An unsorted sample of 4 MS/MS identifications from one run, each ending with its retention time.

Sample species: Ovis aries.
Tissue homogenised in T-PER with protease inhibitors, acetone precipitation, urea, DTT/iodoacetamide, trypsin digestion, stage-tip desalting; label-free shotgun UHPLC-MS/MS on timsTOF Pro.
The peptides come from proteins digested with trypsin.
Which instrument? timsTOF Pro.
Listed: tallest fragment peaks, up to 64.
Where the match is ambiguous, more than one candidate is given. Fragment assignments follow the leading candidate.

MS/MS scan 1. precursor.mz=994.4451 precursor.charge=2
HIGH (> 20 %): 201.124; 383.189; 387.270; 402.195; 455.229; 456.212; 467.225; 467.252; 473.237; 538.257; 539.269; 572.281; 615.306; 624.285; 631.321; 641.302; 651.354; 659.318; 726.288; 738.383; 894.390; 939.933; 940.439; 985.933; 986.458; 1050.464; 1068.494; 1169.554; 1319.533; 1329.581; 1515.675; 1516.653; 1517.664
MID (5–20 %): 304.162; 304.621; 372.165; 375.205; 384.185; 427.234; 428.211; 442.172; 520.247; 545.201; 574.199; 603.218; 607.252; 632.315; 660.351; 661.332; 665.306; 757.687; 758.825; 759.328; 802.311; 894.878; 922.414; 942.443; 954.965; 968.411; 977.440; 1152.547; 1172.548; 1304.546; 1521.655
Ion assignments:
201.124: b2
304.162: y2
372.165: int(NAW)
384.185: b4-H2O
402.195: b4
455.229: b5-H2O
456.212: b5-NH3
467.225: y3
473.237: b5
520.247: y4-H2O
538.257: y4
631.321: a6
641.302: b6-H2O
651.354: y5
659.318: b6
738.383: y6
802.311: b7-NH3
894.390: y15^2
922.414: y8-H2O
940.439: y8
985.933: p-NH3^2
1068.494: y9
1169.554: y10
1319.533: b12-H2O
1329.581: y11
1515.675: y12
1521.655: b14
Sequence: SLSNAWC(+57.02)TQDSSLAYER, 0.99
RT (min): 28.9

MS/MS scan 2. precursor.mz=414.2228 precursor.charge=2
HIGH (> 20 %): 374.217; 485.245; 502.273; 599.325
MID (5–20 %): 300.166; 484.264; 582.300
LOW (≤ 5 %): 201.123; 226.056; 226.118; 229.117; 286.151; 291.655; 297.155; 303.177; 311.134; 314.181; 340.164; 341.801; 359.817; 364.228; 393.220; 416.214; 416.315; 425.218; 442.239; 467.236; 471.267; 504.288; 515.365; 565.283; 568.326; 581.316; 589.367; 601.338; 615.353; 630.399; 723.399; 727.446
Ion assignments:
201.123: a2
226.118: int(PQ)
229.117: b2
286.151: y2-NH3
291.655: y5-NH3^2
297.155: int(PQA)
300.166: y5^2
303.177: y2
374.217: y3
484.264: y4-H2O
485.245: y4-NH3
502.273: y4
582.300: y5-NH3
599.325: y5
Sequence: DLPQAQR, 0.98
RT (min): 8.8

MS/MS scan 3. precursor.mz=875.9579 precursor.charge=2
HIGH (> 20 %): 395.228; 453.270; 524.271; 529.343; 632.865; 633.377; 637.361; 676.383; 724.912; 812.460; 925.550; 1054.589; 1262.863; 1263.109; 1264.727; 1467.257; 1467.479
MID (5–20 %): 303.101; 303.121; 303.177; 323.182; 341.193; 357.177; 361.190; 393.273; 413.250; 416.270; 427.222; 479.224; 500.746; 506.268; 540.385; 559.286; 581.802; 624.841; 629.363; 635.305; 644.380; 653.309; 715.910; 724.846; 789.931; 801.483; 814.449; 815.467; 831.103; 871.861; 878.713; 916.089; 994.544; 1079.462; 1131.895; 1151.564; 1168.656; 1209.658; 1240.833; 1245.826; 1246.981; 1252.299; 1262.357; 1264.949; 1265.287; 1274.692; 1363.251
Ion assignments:
303.101: b2
303.177: y2
395.228: int(PSPL)
427.222: int(SPLE)
453.270: int(PLEL)
524.271: int(PSPLE)
529.343: y4
632.865: y11^2
644.380: y5
676.383: y12^2
715.910: y13-H2O^2
724.912: y13^2
812.460: y7
925.550: y8
1054.589: y9
1264.727: y11
Sequence: (+42.01)-MEPSPLELPADILQR, 0.99
RT (min): 51.9

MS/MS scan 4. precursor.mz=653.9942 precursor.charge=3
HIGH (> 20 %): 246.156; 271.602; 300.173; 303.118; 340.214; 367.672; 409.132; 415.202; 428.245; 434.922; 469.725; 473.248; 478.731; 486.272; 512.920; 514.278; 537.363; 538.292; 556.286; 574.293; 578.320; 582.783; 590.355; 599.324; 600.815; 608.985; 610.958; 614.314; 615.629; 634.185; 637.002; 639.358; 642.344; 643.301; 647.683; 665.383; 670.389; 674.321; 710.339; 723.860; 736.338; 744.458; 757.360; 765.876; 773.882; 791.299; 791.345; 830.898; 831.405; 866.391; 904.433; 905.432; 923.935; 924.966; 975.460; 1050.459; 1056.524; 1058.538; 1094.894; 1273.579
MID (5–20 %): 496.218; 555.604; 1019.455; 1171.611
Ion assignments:
300.173: b2
367.672: y7^2
415.202: b3
473.248: y5
556.286: y6-H2O
574.293: y6
674.321: y13^2
723.860: y14^2
791.345: y8
830.898: y16^2
831.405: y16^2 iso1
904.433: y9
923.935: y17^2
1019.455: y10
1056.524: b9
Sequence: IWDVVEKADIGC(+57.02)TPGSGR, 0.99
RT (min): 30.3